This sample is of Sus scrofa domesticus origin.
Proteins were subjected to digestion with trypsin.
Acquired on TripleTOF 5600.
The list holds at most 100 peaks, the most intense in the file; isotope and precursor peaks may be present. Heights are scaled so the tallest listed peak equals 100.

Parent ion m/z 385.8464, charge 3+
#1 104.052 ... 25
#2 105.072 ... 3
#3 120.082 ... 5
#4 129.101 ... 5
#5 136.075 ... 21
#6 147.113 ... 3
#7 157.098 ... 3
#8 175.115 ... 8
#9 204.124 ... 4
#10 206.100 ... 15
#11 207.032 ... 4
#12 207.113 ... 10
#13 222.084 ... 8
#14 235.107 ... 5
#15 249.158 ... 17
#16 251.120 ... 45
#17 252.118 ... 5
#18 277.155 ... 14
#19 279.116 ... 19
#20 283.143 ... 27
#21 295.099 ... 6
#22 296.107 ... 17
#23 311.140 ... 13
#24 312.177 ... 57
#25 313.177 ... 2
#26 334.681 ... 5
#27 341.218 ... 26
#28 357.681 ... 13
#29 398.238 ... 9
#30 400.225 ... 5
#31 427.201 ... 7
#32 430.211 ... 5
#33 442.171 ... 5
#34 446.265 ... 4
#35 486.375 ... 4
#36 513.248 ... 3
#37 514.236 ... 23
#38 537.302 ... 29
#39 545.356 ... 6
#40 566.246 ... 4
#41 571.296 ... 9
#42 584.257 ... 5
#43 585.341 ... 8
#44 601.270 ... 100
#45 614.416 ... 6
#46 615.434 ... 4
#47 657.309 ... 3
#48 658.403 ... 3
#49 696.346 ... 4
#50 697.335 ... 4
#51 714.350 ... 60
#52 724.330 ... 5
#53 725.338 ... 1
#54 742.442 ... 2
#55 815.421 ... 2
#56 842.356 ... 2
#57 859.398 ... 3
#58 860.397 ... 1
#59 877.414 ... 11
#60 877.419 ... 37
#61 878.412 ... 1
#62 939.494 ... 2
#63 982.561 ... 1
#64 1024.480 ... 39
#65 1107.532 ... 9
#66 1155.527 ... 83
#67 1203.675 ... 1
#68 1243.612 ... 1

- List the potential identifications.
  MFYLSSDHR, 99%

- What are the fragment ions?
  [(312.18, "y2"), (427.20, "y3"), (514.24, "y4"), (601.27, "y5"), (714.35, "y6"), (357.68, "y6 2+"), (877.41, "y7"), (1024.48, "y8"), (279.12, "b2"), (442.17, "b3"), (696.35, "y6-H2O"), (859.40, "y7-H2O"), (430.21, "y7-H2O 2+"), (251.12, "a2"), (1155.53, "prec"), (249.16, "internal YL-CO"), (277.16, "internal YL"), (283.14, "internal FY-CO"), (311.14, "internal FY"), (104.05, "imm M"), (120.08, "imm F"), (136.08, "imm Y"), (313.18, "y2 isotope"), (860.40, "y7-H2O isotope"), (878.41, "y7 isotope")]

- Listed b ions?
  b2 and b3.

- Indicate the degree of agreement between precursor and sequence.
  The error is -0.4 ppm relative to the theoretical m/z of 385.8466.

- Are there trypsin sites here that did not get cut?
  None present.